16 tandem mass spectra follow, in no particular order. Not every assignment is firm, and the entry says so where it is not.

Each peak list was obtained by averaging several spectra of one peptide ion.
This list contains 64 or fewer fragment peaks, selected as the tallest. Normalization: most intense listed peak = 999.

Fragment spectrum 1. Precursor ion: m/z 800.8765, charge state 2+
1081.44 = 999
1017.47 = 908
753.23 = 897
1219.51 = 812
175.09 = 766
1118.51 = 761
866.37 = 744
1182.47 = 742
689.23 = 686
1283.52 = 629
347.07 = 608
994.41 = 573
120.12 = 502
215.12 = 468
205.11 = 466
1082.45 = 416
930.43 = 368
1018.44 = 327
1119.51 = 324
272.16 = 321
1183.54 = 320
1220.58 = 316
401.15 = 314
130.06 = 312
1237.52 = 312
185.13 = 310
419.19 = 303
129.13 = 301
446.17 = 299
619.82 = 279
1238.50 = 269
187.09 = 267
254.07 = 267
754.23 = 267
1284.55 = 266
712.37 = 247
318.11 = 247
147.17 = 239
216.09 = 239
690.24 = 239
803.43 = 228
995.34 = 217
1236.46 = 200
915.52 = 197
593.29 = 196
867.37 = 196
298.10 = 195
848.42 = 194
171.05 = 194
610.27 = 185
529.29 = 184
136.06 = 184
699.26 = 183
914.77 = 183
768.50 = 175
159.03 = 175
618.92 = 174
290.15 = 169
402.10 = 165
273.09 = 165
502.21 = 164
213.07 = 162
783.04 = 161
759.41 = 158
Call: FGITTSQIC[Carbamidomethyl]M[Oxidation]VGDR
Est. probability: 99%
Residues the ladder does not order: F1-G2, G12-D13
Peak assignments:
mz,ion
175.09,y1
347.07,y3
446.17,y4
593.29,y5
753.23,y6
866.37,y7
994.41,y8
1081.44,y9
1182.47,y10
1283.52,y11
699.26,y12++
205.11,b2
318.11,b3
419.19,b4
848.42,b8
187.09,b2-H2O
401.15,b4-H2O
502.21,b5-H2O
1236.46,b11-H2O
1237.52,b11-NH3
290.15,y2 or a3
754.23,y6 isotope
867.37,y7 isotope
995.34,y8 isotope
1082.45,y9 isotope
1183.54,y10 isotope
1238.50,b11-NH3 isotope
1284.55,y11 isotope

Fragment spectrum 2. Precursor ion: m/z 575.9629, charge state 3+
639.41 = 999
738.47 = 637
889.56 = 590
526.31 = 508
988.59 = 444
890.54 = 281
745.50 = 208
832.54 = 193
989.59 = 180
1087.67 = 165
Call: HGAEMLVVGSHGYGAIK
Est. probability: 90%
Residues the ladder does not order: H1-M5, H11-K17
Peak assignments:
mz,ion
745.50,y7
832.54,y8
889.56,y9
988.59,y10
1087.67,y11
526.31,b5
639.41,b6
738.47,b7
890.54,y9 isotope
989.59,y10 isotope

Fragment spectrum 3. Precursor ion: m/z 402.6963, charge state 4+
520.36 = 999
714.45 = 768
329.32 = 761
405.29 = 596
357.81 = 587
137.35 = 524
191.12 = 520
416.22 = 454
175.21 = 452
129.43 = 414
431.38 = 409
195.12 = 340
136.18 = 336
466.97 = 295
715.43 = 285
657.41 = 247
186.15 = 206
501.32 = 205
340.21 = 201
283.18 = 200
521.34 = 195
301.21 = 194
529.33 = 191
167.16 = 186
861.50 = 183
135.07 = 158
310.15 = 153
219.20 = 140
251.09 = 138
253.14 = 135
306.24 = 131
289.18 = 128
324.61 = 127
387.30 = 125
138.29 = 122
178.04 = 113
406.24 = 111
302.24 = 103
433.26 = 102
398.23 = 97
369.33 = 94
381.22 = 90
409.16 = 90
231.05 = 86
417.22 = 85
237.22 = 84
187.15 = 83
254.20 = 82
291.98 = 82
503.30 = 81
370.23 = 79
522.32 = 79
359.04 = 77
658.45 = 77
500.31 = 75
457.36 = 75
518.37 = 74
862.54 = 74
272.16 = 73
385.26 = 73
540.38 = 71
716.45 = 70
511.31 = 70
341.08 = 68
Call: GKDDIFAFGHDVMR
Est. probability: 99%
Residues the ladder does not order: G1-K2
Peak assignments:
mz,ion
175.21,y1
306.24,y2
405.29,y3
520.36,y4
657.41,y5
329.32,y5++
714.45,y6
861.50,y7
431.38,y7++
466.97,y8++
540.38,y9++
186.15,b2
301.21,b3
416.22,b4
529.33,b5
289.18,y2-NH3
387.30,y3-H2O
503.30,y4-NH3
283.18,b3-H2O
511.31,b5-H2O
501.32,a5
406.24,y3 isotope
417.22,b4 isotope
521.34,y4 isotope
715.43,y6 isotope
862.54,y7 isotope

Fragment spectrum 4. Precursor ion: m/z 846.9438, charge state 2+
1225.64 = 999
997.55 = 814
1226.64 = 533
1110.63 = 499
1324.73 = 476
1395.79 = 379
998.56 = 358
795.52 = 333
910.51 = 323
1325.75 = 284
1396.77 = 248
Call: IAIAVDLSDESAYAVR
Est. probability: 90%
Residues the ladder does not order: I1-I3, E10-R16
Peak assignments:
mz,ion
795.52,y7
910.51,y8
997.55,y9
1110.63,y10
1225.64,y11
1324.73,y12
1395.79,y13
998.56,y9 isotope
1226.64,y11 isotope
1325.75,y12 isotope
1396.77,y13 isotope

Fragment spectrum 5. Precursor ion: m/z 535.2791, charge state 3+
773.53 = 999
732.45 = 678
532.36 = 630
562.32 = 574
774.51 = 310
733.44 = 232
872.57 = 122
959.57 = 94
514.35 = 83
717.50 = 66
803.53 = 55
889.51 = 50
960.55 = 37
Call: HFYNLGVGAIEEVR
Est. probability: 90%
Residues the ladder does not order: H1-N4, L5-G6, G8-A9, E11-R14
Peak assignments:
mz,ion
532.36,y4
773.53,y7
872.57,y8
562.32,b4
732.45,b6
959.57,b9
514.35,y4-H2O
803.53,a7
733.44,b6 isotope
774.51,y7 isotope
960.55,b9 isotope

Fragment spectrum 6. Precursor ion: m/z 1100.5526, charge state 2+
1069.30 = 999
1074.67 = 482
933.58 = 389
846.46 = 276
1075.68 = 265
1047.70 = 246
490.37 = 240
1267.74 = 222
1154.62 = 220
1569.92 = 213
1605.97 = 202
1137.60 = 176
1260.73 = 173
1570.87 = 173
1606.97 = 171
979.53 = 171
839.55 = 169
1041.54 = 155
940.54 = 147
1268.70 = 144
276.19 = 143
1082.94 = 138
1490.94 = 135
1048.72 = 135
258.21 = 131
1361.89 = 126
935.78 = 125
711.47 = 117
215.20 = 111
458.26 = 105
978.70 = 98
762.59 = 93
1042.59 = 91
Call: GGELTHDETTIISGALDLTEK
Est. probability: 99%
Residues the ladder does not order: G1-T5, G14-D17, L18-T19, E20-K21
Peak assignments:
mz,ion
276.19,y2
490.37,y4
846.46,y8
933.58,y9
1260.73,y12
1361.89,y13
1490.94,y14
1605.97,y15
458.26,b5
839.55,b8
940.54,b9
1041.54,b10
1154.62,b11
1267.74,b12
258.21,y2-H2O
1042.59,b10 isotope
1268.70,b12 isotope
1606.97,y15 isotope

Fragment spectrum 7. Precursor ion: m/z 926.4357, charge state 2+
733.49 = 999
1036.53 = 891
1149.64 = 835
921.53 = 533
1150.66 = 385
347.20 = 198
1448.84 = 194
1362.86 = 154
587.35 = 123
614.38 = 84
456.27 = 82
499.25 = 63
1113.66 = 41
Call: GC[Carbamidomethyl]DASVLLDSTPTSTAEK
Est. probability: 90%
Residues the ladder does not order: G1-A4, S5-L7, S10-T11, P12-T15, A16-K18
Peak assignments:
mz,ion
347.20,y3
733.49,y7
921.53,y9
1036.53,y10
1149.64,y11
1448.84,y14
1150.66,y11 isotope

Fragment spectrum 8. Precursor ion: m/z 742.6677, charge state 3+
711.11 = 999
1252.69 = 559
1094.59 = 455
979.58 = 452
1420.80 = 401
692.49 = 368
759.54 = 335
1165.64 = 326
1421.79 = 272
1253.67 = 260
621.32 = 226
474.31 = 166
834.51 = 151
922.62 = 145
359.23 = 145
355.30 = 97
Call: FGDWDANPASADGYTHIFNK
Est. probability: 90%
Residues the ladder does not order: F1-D5, P8-A9, T15-K20
Peak assignments:
mz,ion
759.54,y6
922.62,y7
979.58,y8
1094.59,y9
1165.64,y10
1252.69,y11
1420.80,y13
711.11,y13++
474.31,y13+++
621.32,b5
692.49,b6
1253.67,y11 isotope
1421.79,y13 isotope

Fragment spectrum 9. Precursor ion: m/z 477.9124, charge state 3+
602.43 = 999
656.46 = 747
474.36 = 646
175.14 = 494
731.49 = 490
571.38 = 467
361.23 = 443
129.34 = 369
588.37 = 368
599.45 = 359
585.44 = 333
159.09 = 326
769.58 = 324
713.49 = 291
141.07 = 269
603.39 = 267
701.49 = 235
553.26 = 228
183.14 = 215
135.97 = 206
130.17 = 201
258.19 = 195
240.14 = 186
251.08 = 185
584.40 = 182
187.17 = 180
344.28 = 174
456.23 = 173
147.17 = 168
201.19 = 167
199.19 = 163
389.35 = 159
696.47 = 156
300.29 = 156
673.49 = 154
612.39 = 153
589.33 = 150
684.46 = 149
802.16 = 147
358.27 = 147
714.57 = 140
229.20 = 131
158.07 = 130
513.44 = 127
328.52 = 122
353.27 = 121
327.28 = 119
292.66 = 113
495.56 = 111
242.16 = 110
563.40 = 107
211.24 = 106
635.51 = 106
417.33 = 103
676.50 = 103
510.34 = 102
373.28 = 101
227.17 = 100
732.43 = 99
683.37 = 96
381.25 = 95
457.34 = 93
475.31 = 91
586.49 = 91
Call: KEDTNLEQLWR
Est. probability: 99%
Residues the ladder does not order: K1-E2, T4-N5
Peak assignments:
mz,ion
175.14,y1
361.23,y2
474.36,y3
602.43,y4
731.49,y5
258.19,b2
373.28,b3
187.17,b3++
588.37,b5
701.49,b6
344.28,y2-NH3
584.40,y4-H2O
585.44,y4-NH3
159.09,imm W
475.31,y3 isotope
586.49,y4-NH3 isotope
589.33,b5 isotope
603.39,y4 isotope
732.43,y5 isotope

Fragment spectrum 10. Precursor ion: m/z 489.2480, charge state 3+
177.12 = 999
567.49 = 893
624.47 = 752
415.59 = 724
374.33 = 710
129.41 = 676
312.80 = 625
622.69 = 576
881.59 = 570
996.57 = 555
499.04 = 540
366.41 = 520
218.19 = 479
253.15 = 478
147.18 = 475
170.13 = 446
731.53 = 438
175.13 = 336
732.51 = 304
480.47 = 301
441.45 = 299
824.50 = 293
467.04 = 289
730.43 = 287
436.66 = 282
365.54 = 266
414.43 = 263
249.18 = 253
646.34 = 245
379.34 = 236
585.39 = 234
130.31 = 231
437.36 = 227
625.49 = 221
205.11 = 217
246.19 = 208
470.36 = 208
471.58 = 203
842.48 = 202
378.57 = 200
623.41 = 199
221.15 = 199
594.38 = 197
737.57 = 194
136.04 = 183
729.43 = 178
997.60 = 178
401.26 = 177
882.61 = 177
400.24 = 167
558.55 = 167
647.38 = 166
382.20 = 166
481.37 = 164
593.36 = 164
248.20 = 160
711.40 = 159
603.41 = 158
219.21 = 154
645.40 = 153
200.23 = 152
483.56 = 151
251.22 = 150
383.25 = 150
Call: GFQHDGSLHLQAR
Est. probability: 99%
Residues the ladder does not order: G1-F2, H9-L10
Peak assignments:
mz,ion
175.13,y1
246.19,y2
374.33,y3
624.47,y5
737.57,y6
824.50,y7
881.59,y8
441.45,y8++
996.57,y9
499.04,y9++
567.49,y10++
205.11,b2
585.39,b5
729.43,b7
842.48,b8
646.34,b12++
177.12,a2
312.80,y5++ or b6-H2O++
470.36,b4 or y4-NH3
483.56,precursor-H2O+++
625.49,y5 isotope
882.61,y8 isotope
997.60,y9 isotope

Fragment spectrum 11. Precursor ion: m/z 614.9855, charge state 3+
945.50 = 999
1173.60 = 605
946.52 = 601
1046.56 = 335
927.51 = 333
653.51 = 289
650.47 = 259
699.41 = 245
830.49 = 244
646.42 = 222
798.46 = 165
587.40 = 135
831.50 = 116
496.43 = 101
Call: FLDHMVSDEVPLVVSR
Est. probability: 60%
Other possibilities: other (40%)
Peak assignments:
mz,ion
830.49,b7
945.50,b8
1173.60,b10
587.40,b10++
653.51,y6-NH3
927.51,b8-H2O
831.50,b7 isotope
946.52,b8 isotope

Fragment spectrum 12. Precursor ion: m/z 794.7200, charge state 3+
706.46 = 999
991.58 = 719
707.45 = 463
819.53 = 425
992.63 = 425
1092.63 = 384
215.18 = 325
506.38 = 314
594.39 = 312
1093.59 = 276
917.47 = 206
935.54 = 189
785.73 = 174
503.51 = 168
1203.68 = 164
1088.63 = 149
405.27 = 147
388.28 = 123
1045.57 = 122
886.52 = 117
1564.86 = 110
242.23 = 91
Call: KIEEALNSC[Carbamidomethyl]SASTGDIISTTER
Est. probability: 90%
Residues the ladder does not order: K1-I2, E3-C9, S10-A11, G14-D15, I17-S18, T20-R22
Peak assignments:
mz,ion
405.27,y3
506.38,y4
706.46,y6
819.53,y7
991.58,y9
1092.63,y10
242.23,b2
1045.57,b9
1203.68,b11
388.28,y3-NH3
917.47,y8-NH3
886.52,b17-H2O++
707.45,y6 isotope
992.63,y9 isotope
1093.59,y10 isotope

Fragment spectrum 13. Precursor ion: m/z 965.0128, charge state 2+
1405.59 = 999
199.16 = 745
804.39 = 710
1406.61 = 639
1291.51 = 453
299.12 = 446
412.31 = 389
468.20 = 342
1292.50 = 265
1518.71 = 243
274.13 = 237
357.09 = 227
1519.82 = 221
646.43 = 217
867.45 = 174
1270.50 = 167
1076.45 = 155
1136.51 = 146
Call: IIALLGGPC[Carbamidomethyl]TEGPGM[Oxidation]IVSK
Est. probability: 60%
Other possibilities: other (40%)
Peak assignments:
mz,ion
804.39,y8
1291.51,y12
646.43,y12++
1405.59,y14
1518.71,y15
199.16,a2
867.45,a9
1292.50,y12 isotope
1406.61,y14 isotope
1519.82,y15 isotope

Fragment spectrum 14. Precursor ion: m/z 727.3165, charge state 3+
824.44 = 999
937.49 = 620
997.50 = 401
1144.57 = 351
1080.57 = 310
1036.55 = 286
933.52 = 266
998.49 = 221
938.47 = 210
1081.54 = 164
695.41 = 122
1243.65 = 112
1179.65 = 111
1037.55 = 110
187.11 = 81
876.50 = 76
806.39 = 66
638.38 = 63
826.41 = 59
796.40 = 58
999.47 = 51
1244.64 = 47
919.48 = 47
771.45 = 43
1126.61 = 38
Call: HAGEGEGGEIVFGGM[Oxidation]DSSHYK
Est. probability: 90%
Residues the ladder does not order: H1-G7, G13-K21
Peak assignments:
mz,ion
997.50,y9
1144.57,y10
1243.65,y11
638.38,b7
695.41,b8
824.44,b9
937.49,b10
1036.55,b11
1126.61,y10-H2O
806.39,b9-H2O
919.48,b10-H2O
771.45,b16-H2O++
796.40,a9
938.47,b10 isotope
998.49,y9 isotope
1037.55,b11 isotope
1244.64,y11 isotope

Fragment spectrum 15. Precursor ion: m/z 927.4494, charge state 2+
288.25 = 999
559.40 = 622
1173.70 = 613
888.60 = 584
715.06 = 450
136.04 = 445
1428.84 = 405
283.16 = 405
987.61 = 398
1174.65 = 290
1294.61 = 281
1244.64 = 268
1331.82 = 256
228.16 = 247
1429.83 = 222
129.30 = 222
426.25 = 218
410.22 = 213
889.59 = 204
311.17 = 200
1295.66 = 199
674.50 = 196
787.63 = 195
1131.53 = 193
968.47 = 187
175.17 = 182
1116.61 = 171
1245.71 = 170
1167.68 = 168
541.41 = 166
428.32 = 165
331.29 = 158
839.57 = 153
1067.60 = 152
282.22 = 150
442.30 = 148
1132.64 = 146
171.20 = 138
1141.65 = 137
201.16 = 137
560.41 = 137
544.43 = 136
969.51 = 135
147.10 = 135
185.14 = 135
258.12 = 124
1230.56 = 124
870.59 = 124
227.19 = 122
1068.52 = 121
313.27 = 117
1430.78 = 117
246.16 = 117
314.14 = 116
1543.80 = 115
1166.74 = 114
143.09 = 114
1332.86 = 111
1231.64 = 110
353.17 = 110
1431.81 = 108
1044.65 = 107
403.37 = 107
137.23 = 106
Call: FYDPSAGEVTLDGVDIR
Est. probability: 99%
Residues the ladder does not order: F1-Y2, G13-V14
Peak assignments:
mz,ion
175.17,y1
288.25,y2
403.37,y3
559.40,y5
674.50,y6
787.63,y7
888.60,y8
987.61,y9
1116.61,y10
1173.70,y11
1244.64,y12
1331.82,y13
1428.84,y14
715.06,y14++
1543.80,y15
311.17,b2
426.25,b3
1067.60,b10
541.41,y5-H2O
870.59,y8-H2O
283.16,a2
136.04,imm Y
560.41,y5 isotope
889.59,y8 isotope
1068.52,b10 isotope
1174.65,y11 isotope
1245.71,y12 isotope
1332.86,y13 isotope
1429.83,y14 isotope

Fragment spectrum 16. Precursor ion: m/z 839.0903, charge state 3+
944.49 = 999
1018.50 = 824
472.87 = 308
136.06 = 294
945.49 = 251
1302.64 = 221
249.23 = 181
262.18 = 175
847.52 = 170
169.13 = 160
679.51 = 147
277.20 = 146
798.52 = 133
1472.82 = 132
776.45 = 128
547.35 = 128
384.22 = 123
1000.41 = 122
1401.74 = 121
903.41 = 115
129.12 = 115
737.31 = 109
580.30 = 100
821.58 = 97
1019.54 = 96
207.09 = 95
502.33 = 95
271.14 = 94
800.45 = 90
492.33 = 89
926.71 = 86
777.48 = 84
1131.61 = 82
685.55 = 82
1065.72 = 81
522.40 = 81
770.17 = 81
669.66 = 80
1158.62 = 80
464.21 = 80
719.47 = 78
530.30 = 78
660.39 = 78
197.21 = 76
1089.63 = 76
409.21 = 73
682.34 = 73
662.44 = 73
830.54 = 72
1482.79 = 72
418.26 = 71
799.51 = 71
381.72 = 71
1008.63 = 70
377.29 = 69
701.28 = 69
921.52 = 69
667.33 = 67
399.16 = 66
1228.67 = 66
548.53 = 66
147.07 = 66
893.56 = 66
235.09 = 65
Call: KSPAPVVTIDGYEDVPANDESALK
Est. probability: 99%
Residues the ladder does not order: K1-A4, P5-V6, V7-I9, N18-D19, S21-L23
Peak assignments:
mz,ion
147.07,y1
418.26,y4
547.35,y5
776.45,y7
847.52,y8
944.49,y9
472.87,y9++
522.40,y10++
1158.62,y11
384.22,b4
580.30,b6
893.56,b9
1008.63,b10
1065.72,b11
1228.67,b12
1472.82,b14
737.31,b14++
129.12,y1-H2O
530.30,y5-NH3
464.21,b5-NH3
679.51,b7 or b13++
136.06,imm Y
777.48,y7 isotope
945.49,y9 isotope

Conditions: This one is from Zea mays. Peptides were fragmented with HCD. MS2 resolution: low (0.5 m/z tolerance).